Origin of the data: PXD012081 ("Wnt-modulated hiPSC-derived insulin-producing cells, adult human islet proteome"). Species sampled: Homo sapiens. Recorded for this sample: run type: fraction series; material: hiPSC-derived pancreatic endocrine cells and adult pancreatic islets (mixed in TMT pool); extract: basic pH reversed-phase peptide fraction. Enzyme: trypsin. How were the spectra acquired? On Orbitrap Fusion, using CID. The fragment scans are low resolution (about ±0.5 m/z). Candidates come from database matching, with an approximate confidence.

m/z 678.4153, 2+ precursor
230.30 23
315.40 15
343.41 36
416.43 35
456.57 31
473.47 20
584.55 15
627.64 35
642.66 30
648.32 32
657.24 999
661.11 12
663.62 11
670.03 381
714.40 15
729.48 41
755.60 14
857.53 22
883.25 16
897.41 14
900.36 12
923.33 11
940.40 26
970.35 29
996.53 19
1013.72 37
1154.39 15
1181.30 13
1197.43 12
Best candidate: (tmt)-LENQLLLQR, probability 70% / none of these, probability 30%
Fragment matches: 315.40 = a1+; 343.41 = b1+; 416.43 = y3+; 642.66 = y5+; 1013.72 = y8+